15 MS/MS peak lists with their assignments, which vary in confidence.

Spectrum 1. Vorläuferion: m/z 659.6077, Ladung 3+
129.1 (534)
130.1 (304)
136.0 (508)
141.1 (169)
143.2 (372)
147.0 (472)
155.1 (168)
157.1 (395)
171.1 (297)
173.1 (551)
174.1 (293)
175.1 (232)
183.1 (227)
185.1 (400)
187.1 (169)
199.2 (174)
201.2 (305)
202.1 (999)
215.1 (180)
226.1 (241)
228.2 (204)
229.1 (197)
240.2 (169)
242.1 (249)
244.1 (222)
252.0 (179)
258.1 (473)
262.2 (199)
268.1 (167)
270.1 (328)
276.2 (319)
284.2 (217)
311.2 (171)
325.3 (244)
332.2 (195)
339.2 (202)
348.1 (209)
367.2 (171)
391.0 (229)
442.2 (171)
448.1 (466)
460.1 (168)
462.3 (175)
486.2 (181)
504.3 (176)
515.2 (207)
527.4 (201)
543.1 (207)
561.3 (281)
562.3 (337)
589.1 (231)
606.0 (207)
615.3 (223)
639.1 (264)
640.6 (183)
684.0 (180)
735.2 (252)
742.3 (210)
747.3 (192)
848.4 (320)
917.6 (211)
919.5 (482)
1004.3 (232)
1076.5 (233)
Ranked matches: no peptide assigned

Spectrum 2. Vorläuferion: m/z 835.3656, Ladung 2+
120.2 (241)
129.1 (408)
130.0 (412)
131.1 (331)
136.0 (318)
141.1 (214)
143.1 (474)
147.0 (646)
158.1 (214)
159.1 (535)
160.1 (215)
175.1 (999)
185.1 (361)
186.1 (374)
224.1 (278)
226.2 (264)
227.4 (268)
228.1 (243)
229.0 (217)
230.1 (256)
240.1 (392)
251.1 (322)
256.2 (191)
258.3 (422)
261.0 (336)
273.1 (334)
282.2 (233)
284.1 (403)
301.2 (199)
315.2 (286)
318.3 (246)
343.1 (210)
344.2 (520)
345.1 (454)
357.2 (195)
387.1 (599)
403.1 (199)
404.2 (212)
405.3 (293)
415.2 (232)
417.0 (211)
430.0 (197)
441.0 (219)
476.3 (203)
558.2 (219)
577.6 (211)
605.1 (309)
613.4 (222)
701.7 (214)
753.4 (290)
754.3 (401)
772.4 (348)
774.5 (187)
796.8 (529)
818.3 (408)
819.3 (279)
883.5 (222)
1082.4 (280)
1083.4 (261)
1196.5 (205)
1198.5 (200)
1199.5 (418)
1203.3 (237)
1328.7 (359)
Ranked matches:
1. EKES[+79.9663]ENVPGDGKGNK as its M+2 isotope (60%)
2. EKES[+79.9663]EN[+0.9840]VPGDGKGNK as its M+1 isotope (35%)
The 1 Da shift has two readings: isotope or deamidation.
Peak assignments (top candidate): [(129.1, "y1-H2O"), (147.0, "y1"), (230.1, "a2"), (240.1, "b2-H2O"), (258.3, "b2"), (261.0, "y2"), (301.2, "y3-NH3"), (318.3, "y3"), (387.1, "b3"), (772.4, "y8")]

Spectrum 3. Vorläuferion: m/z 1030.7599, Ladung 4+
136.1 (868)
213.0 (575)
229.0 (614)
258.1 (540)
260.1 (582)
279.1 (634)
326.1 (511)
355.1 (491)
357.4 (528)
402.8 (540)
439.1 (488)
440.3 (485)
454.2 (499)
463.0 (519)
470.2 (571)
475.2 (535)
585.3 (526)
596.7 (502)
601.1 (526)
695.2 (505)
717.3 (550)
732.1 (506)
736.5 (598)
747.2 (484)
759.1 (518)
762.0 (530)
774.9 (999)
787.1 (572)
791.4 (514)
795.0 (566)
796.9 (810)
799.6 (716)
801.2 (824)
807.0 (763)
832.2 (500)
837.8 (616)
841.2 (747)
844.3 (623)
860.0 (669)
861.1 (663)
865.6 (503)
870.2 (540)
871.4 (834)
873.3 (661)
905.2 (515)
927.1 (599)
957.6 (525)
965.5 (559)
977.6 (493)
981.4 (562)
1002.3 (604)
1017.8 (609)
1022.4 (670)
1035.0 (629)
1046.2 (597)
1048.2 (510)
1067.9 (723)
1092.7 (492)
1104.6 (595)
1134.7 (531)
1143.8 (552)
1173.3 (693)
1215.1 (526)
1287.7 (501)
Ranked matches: no confident match

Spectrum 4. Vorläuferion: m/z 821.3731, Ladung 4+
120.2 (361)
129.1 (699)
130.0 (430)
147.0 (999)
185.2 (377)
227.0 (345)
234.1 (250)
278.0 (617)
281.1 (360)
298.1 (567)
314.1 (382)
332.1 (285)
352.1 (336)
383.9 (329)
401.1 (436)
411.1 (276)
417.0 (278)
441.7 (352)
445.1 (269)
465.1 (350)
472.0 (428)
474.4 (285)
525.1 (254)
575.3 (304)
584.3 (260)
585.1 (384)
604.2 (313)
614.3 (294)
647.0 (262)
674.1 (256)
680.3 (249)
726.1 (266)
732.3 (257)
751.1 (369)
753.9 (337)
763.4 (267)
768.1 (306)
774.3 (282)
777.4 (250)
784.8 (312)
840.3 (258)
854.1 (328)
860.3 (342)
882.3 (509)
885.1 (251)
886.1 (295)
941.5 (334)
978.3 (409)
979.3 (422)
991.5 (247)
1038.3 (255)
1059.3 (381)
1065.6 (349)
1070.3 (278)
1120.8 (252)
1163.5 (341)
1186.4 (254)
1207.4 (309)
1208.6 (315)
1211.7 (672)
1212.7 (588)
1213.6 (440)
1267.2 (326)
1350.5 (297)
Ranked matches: not identified

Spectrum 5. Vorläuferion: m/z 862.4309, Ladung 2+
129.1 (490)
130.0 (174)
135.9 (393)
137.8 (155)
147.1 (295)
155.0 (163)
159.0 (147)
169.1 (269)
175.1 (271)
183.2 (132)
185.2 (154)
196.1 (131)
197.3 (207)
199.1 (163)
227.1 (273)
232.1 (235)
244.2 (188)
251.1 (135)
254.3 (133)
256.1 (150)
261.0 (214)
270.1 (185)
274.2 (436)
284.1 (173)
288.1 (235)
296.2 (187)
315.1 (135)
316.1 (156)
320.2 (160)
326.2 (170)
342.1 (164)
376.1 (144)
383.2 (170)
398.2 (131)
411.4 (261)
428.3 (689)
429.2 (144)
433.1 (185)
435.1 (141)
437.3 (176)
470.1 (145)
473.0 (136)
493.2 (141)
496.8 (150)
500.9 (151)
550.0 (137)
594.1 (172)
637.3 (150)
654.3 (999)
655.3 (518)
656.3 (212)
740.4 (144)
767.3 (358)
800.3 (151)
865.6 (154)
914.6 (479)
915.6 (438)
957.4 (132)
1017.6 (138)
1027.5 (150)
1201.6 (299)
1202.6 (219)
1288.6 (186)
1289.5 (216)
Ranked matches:
1. EN[+0.9840]GIAEPPIFLLS[+79.9663]NK as its M+1 isotope (65%)
2. ENGIAEPPIFLLS[+79.9663]NK as its M+2 isotope (15%)
3. ENGIAEPPIFLLS[+79.9663]N[+0.9840]K as its M+1 isotope (5%)
The 1 Da shift has two readings: isotope or deamidation.
Peak assignments (top candidate): [(129.1, "y1-H2O"), (147.1, "y1"), (227.1, "b2-H2O"), (244.2, "y2-NH3"), (261.0, "y2"), (274.2, "a3"), (284.1, "b3-H2O"), (398.2, "b4-NH3"), (428.3, "y3"), (429.2, "y3 M+1"), (637.3, "y5-NH3"), (654.3, "y5"), (655.3, "y5 M+1"), (914.6, "y7")]

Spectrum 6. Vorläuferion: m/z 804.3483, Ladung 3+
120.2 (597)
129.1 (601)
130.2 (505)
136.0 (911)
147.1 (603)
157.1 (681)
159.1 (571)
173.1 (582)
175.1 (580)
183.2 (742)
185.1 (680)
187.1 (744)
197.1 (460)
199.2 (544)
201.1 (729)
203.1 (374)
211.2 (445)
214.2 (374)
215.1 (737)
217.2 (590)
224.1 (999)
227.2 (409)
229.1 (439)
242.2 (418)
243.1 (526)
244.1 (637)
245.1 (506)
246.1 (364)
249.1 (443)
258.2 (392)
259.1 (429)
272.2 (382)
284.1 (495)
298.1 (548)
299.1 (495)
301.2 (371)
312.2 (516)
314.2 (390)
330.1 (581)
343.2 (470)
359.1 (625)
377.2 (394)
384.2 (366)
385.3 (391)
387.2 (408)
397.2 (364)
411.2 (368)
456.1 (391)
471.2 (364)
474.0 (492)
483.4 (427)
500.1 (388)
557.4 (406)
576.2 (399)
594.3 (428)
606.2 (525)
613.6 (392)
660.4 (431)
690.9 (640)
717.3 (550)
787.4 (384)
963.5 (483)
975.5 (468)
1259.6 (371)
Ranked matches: no confident match

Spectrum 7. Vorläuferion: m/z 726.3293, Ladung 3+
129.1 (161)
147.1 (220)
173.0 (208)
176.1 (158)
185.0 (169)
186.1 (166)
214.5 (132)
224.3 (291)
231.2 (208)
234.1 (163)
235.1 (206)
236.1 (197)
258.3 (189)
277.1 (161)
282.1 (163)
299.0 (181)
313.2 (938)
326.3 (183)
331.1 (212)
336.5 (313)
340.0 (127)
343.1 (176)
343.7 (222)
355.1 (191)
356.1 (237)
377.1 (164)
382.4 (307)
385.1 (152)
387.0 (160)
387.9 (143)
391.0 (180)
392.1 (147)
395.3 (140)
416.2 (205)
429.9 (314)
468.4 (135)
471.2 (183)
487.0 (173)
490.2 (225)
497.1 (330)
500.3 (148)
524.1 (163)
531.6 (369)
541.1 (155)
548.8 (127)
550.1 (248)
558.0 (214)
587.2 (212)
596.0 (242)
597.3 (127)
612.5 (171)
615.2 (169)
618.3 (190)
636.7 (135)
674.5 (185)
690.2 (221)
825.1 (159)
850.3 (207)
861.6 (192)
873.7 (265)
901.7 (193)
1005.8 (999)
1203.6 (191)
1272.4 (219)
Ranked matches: no reliable match

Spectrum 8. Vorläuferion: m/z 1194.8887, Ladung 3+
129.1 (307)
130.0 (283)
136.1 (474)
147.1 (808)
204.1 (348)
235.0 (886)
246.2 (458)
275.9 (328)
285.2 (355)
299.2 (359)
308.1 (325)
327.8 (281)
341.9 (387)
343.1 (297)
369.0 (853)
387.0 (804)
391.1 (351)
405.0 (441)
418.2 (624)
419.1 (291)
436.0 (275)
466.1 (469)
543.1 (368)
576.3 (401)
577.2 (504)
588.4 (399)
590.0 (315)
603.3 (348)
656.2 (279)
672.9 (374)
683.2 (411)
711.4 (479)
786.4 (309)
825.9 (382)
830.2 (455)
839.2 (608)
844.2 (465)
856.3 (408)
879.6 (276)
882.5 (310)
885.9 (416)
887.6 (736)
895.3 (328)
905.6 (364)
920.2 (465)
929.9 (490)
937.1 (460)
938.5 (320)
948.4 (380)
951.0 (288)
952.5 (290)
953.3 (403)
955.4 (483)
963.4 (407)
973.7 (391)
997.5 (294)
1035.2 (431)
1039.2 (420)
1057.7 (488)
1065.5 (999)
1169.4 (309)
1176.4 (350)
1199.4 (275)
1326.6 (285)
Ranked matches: unassigned

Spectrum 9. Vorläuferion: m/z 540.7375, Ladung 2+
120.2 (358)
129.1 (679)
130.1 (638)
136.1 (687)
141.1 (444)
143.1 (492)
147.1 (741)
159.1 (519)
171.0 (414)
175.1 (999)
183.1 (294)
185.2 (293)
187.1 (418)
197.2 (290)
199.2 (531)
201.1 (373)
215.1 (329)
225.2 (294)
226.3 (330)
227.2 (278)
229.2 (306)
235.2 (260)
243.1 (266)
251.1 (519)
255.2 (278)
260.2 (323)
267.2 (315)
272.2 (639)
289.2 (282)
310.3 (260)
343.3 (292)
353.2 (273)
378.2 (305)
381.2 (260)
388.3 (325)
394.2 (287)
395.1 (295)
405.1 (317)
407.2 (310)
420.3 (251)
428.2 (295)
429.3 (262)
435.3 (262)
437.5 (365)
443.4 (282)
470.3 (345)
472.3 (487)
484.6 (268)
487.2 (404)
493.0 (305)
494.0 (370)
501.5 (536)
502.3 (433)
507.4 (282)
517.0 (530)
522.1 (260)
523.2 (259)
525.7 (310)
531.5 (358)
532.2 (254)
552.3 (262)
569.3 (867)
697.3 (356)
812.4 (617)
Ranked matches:
1. [+42.0106]-KDQDS[+79.9663]LPR (98%)
PTMs: acetylation on the N-terminus and phosphorylation on S5
Share of listed intensity explained: 20%
Peak assignments: [(143.1, "a1"), (171.0, "b1"), (175.1, "y1"), (255.2, "y2-NH3"), (272.2, "y2"), (552.3, "y4"), (569.3, "y5-H3PO4"), (697.3, "y6-H3PO4"), (812.4, "y7-H3PO4")]

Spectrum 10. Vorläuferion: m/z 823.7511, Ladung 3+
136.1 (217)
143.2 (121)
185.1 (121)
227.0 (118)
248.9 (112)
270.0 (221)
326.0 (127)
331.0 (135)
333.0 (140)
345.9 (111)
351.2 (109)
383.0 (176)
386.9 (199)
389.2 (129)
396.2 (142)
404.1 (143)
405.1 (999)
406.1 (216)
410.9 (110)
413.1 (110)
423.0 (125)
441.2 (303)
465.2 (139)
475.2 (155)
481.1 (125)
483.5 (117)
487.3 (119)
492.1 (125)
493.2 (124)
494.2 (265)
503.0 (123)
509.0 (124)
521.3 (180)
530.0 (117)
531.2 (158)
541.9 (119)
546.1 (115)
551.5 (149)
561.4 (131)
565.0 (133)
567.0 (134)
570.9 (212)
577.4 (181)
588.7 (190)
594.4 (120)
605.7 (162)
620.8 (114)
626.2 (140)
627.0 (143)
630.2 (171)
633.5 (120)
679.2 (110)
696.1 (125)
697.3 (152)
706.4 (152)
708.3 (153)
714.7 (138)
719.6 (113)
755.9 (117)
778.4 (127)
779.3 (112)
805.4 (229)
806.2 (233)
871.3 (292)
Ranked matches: not identified

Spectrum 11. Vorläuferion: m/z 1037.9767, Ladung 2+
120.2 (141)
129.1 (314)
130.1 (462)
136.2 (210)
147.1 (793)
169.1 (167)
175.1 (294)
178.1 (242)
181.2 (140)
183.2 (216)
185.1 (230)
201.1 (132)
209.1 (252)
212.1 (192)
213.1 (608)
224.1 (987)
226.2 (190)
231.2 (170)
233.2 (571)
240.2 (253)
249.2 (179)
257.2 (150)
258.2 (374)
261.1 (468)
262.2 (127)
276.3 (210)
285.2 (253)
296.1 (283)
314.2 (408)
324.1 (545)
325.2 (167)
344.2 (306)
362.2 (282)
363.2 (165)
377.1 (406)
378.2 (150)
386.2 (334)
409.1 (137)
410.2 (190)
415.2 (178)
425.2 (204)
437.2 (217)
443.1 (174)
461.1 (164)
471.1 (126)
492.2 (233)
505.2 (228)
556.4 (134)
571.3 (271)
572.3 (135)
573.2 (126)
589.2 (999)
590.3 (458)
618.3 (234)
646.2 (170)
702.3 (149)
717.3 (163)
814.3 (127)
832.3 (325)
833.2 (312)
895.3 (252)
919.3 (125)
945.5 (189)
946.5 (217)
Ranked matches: not identified

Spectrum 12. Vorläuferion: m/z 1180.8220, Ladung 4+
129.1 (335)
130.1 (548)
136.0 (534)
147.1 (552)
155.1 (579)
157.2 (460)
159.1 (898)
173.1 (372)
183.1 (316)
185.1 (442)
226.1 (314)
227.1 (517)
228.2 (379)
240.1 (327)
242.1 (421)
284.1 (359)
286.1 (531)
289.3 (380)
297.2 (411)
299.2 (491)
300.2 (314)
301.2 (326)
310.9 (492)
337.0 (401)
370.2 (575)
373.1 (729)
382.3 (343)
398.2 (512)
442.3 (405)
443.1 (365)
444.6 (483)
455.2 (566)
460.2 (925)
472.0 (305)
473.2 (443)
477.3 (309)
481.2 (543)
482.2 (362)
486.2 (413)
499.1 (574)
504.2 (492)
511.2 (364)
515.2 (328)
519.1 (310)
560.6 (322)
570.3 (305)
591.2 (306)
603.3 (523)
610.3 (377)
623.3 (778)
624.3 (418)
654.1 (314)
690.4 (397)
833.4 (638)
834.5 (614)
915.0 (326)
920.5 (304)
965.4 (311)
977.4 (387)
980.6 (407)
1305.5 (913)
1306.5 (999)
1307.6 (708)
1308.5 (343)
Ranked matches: unknown

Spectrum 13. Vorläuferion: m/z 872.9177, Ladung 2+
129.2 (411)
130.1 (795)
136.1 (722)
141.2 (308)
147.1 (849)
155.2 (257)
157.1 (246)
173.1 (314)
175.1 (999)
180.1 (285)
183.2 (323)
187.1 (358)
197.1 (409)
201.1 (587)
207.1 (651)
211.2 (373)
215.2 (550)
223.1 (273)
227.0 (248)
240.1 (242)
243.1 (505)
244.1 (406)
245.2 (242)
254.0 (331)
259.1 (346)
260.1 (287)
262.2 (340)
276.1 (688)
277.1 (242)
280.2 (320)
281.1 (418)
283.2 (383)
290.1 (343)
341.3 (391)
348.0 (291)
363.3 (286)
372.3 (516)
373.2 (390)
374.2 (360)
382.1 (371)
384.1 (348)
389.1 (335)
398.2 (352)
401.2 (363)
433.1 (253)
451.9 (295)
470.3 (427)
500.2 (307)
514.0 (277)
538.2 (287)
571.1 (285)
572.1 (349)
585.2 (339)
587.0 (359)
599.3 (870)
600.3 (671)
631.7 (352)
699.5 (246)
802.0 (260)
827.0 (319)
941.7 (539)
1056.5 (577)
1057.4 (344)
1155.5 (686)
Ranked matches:
1. RPS[+79.9663]S[+79.9663]DVKPESKKPK as its M+2 isotope (98%)
PTMs: phosphorylation on S3 and phosphorylation on S4
Share of listed intensity explained: 17%
Peak assignments: [(129.2, "a1 or y1-H2O"), (147.1, "y1"), (227.0, "y2-NH3"), (254.0, "b2"), (372.3, "y3"), (500.2, "y4"), (571.1, "b4-NH3"), (802.0, "b6"), (941.7, "y8"), (1155.5, "y10")]

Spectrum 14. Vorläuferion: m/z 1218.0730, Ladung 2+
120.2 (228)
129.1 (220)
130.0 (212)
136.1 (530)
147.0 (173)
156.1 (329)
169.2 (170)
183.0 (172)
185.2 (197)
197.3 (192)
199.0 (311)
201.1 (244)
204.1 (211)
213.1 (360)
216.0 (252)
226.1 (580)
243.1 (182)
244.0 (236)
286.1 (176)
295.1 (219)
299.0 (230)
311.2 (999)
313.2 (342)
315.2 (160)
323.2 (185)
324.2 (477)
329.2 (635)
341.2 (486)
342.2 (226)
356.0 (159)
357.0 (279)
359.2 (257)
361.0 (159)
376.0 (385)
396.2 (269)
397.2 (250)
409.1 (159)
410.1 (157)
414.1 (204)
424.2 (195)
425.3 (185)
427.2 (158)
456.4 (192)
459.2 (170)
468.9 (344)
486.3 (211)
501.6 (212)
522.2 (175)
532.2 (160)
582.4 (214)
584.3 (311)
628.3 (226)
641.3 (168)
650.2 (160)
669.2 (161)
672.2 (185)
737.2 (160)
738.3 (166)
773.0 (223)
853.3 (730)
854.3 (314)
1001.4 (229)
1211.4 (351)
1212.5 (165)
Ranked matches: no peptide assigned

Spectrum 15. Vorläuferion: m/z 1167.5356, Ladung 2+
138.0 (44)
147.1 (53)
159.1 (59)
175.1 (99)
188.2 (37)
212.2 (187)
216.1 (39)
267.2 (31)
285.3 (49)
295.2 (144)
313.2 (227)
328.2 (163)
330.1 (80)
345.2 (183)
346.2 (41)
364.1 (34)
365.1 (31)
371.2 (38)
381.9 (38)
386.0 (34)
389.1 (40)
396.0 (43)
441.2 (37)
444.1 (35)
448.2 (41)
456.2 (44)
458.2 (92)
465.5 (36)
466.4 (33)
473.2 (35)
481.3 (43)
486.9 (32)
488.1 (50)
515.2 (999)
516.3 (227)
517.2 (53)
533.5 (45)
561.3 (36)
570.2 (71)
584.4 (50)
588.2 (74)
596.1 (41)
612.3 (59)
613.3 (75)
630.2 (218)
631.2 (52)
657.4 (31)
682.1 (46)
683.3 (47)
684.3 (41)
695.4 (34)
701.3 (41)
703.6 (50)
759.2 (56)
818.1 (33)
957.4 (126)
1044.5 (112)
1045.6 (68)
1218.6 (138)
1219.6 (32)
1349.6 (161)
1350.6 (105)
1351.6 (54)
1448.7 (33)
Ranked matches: unidentified

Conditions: This sample is of Mus musculus origin. For these measurements the instrument was Orbitrap Fusion Lumos. Fragments were measured at unit resolution, so match them within 0.5 m/z.